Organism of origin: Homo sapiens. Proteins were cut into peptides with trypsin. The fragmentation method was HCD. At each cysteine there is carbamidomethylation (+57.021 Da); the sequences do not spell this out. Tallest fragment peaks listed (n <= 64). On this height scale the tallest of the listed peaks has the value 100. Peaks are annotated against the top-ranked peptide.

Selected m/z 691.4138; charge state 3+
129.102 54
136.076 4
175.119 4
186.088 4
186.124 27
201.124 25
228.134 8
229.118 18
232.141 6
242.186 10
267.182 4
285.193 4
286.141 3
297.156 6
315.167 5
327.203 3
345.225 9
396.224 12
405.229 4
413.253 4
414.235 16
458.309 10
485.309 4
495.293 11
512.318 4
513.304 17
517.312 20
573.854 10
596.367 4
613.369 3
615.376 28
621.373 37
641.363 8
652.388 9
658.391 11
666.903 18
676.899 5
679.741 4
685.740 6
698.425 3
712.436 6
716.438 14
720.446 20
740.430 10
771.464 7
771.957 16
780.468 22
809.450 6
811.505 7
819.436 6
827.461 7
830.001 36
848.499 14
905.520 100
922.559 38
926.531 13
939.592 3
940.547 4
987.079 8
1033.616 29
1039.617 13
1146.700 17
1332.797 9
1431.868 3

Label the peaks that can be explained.
y1 +R 175.12
y2 +G 232.14
y3 +L 345.23
y4 +I 458.31
y5 +Y 621.37
y6 +V 720.45
y7 +Q 848.50
y8 +G 905.52
y9 +K 1033.62
y9²⁺ 517.31
y10 +L 1146.70
y10²⁺ 573.85
y12 +SV 1332.80
y12²⁺ 666.90
y13 +V 1431.87
y13²⁺ 716.44
y14²⁺ +Q 780.47
y15²⁺ +V 830.00
y16³⁺ +K 596.37
y17²⁺ +G 922.56
y17³⁺ 615.38
y18²⁺ +E 987.08
b2 +VE 229.12
b3 +G 286.14
b4 +K 414.24
b5 +V 513.30
b6 +Q 641.36
b7 +V 740.43
b8 +S 827.46
b9 +V 926.53
b10 +L 1039.62
b13²⁺ +KGQ 676.90
y12-NH3²⁺ 658.39
y14-H2O²⁺ 771.46
y14-NH3²⁺ 771.96
b4-H2O 396.22
b5-H2O 495.29
b8-H2O 809.45
b8-H2O²⁺ 405.23
b18-H2O²⁺ 940.55
a2 201.12
a5 485.31
a6 613.37
a7 712.44
precursor-NH3³⁺ 685.74
int. GQ 186.09
int. GK 186.12
int. VQ 228.13
int. LK 242.19
int. GKV 285.19
int. EGK-H2O 297.16
int. EGK 315.17
int. VQV 327.20
int. GKVQ 413.25
imm(Y) 136.08

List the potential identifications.
VEGKVQVSVLKGQVYILGR
Match probability: 99%